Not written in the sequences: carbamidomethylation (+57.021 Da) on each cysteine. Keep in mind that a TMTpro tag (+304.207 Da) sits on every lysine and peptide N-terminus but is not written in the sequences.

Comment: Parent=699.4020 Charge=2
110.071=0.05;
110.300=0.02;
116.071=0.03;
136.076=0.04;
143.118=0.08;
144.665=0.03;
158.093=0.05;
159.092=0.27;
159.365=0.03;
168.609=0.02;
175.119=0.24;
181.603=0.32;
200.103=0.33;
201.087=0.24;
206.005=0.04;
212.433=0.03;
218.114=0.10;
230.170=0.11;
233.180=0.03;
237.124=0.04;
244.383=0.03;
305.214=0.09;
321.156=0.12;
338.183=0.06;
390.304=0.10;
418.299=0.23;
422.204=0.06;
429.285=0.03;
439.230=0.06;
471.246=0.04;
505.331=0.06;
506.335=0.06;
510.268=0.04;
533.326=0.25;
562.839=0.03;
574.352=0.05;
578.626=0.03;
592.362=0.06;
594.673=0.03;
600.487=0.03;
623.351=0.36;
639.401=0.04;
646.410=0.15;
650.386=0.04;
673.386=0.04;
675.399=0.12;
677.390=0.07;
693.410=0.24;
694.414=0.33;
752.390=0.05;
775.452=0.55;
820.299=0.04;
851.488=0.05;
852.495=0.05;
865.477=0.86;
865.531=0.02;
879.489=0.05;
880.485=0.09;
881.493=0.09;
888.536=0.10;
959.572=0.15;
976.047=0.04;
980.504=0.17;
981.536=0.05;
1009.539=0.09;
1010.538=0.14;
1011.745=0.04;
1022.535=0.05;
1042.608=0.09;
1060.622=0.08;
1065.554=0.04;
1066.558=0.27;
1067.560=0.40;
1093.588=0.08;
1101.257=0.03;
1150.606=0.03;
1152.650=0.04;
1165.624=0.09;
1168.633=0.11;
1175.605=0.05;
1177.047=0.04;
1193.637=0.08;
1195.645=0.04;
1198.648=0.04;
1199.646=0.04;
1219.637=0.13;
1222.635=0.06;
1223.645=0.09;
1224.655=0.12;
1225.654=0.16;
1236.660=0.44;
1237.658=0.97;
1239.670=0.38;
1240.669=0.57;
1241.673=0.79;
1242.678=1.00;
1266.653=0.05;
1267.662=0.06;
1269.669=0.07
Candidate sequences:
#1 LDIEIATYR (confidence 50%)
#2 LDLEIATYR (confidence 50%)
Mass alone cannot separate the I and L versions.
What each peak is for the first candidate: 175.119 = y1+ +R | 338.183 = y2+ +Y | 439.230 = y3+ +T | 510.268 = y4+ +A | 623.351 = y5+ +I | 752.390 = y6+ +E | 865.477 = y7+ +I | 980.504 = y8+ +D | 418.299 = b1+ +L | 533.326 = b2+ +D | 646.410 = b3+ +I | 775.452 = b4+ +E | 888.536 = b5+ +I | 959.572 = b6+ +A | 1060.622 = b7+ +T | 158.093 = y1-NH3+ | 321.156 = y2-NH3+ | 422.204 = y3-NH3+ | 1042.608 = b7-H2O+ | 390.304 = a1+ | 505.331 = a2+ | 471.246 = int DIEI | 136.076 = Imm-Y | 305.214 = whole tag

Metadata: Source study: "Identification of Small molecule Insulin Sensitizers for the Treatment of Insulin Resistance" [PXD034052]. This one is from Mus musculus. Sample conditions: multiplex: pooled TMTpro-16plex channels of mixed experimental conditions. Proteolytic enzyme: trypsin. How were the spectra acquired? On Orbitrap Eclipse, using HCD.